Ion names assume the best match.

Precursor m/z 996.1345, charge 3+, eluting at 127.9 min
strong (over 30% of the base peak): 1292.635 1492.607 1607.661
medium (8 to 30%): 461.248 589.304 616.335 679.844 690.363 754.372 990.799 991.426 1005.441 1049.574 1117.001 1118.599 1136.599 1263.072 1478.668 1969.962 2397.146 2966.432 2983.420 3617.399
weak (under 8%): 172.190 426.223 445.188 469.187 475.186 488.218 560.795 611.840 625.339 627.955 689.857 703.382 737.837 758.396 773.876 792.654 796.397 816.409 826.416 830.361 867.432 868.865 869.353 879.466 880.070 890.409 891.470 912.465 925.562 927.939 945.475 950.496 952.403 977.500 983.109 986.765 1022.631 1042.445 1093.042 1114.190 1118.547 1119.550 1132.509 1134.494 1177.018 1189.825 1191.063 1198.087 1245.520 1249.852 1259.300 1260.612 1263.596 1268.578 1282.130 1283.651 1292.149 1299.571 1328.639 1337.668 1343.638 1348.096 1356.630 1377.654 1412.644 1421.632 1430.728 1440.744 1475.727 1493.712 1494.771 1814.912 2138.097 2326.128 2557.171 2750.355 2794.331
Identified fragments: y3 +WQK = 461.248 | y5 +GA = 589.304 | y7 +DW = 890.409 | y8 +D = 1005.441 | y9 +Q(deam) = 1134.494 | y14++ = 869.353 | y19++ = 1117.001 | b6 = 754.372 | b7++ +P = 426.223 | b8 +V = 950.496 | b9 +V = 1049.574 | b10 +S = 1136.599 | b11++ +I = 625.339 | b12++ +E = 689.857 | b22++ = 1263.596 | b23++ +W = 1356.630 | b10-H2O = 1118.599 | b10-NH3 = 1119.550 | b11-H2O++ = 616.335 | b13-H2O = 1475.727 | b23-NH3++ = 1348.096
Top candidate: SFIKDYPVVSIEDPFDQ(deam)DDWGAWQK - tentative; SFIKDYPVVSIEDPFDQDDWGAWQK isolated at M+1 - speculative
Deamidation and a 13C precursor both add about 1 Da.
Species: Homo sapiens
Measured neutral mass: 2985.382 Da

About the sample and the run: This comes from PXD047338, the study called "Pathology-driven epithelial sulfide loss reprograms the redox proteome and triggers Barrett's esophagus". Sample species: Homo sapiens. Sample conditions: material: esophageal biopsy. enzyme=trypsin. Tandem mass spectra were obtained on timsTOF Pro 2.